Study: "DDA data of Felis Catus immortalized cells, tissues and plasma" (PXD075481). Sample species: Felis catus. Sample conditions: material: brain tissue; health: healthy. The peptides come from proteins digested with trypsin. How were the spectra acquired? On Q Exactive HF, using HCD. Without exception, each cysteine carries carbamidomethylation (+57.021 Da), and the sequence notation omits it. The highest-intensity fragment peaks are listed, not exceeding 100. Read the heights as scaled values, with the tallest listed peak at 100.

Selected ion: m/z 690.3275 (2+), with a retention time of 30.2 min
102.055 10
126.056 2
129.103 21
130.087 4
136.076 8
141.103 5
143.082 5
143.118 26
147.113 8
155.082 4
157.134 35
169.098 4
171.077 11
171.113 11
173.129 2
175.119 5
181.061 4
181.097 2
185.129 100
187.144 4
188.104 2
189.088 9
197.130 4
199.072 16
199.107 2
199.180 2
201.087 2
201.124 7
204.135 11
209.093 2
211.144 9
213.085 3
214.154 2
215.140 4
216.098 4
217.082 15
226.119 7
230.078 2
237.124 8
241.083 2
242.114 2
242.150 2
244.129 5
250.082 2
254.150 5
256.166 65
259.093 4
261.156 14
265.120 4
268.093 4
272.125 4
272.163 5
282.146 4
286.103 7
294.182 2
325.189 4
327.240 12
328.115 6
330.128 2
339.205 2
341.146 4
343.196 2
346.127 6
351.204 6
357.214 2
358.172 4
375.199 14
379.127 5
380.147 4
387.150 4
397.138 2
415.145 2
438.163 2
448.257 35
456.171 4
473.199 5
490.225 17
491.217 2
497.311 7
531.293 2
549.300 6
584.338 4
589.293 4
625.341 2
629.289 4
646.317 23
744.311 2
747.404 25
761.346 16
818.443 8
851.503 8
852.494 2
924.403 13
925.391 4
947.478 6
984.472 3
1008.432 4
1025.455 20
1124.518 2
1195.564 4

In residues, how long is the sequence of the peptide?
Residues: 13.

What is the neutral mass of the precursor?
Take the m/z, subtract 1.00728, multiply what remains by 2, and you get 1378.640 Da.

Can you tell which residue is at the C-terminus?
Residue: lysine (K).

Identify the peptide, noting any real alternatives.
ESSEEAPTTPFGK (0.99)

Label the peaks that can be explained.
a1 102.055
y1-H2O 129.103
y1-NH3 130.087
y1 147.113
a2 189.088
b2-H2O 199.072
y2 204.135
b2 217.082
b3-H2O 286.103
internal SEE-H2O 328.115
internal EEA 330.128
internal SEE 346.127
y3 351.204
b4-H2O 415.145
y4 448.257
y5-H2O 531.293
y5 549.300
y7 747.404
y8 818.443
y9 947.478

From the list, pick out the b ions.
b2.